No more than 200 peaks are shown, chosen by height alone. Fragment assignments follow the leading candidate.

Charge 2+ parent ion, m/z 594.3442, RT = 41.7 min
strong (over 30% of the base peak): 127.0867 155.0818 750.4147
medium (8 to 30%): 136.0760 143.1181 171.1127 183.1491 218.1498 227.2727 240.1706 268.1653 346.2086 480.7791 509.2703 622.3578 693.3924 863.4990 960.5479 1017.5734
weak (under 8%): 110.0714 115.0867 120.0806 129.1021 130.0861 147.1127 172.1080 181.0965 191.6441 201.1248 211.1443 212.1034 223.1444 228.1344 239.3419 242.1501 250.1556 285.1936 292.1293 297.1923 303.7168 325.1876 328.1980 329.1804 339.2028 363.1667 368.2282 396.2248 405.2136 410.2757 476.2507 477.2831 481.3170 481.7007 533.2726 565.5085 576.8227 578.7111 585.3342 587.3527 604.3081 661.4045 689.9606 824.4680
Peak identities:
- y1 +K, 147.1127
- y2 +A, 218.1498
- y3 +Q, 346.2086
- y4 +Y, 509.2703
- y5 +I, 622.3578
- y6 +A, 693.3924
- y7 +G, 750.4147
- y8 +I, 863.4990
- y9 +P, 960.5479
- y9^2, 480.7791
- y10 +G, 1017.5734
- b2 +GL, 171.1127
- b3 +G, 228.1344
- b4 +P, 325.1876
- y1-H2O, 129.1021
- y1-NH3, 130.0861
- y2-NH3, 201.1248
- y3-H2O, 328.1980
- y3-NH3, 329.1804
- b6-H2O, 477.2831
- b8-H2O, 661.4045
- b9-H2O, 824.4680
- a2, 143.1181
- a4, 297.1923
- precursor-H2O^2, 585.3342
- int(GP-CO), 127.0867
- int(GP), 155.0818
- int(PI-CO), 183.1491
- int(PI), 211.1443
- int(IGA), 242.1501
- int(LGP), 268.1653
- int(YQ), 292.1293
- int(PIGA), 339.2028
- int(YQA), 363.1667
- int(IYQ), 405.2136
- int(AIYQ), 476.2507
- imm(Y), 136.0760
Proposed peptide: GLGPIGAIYQAK 0.99
Modifications: none
Calculated mass: 1186.6710 Da
Precursor mass error: +2.4 ppm
Explained intensity: 82%
Backbone bonds with an ion: 10 of 11
Specificity: one end was not made by the enzyme
Residues whose order the peaks leave open: G1-L2

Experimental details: Proteins were digested with trypsin. Tandem mass spectra were obtained by HCD.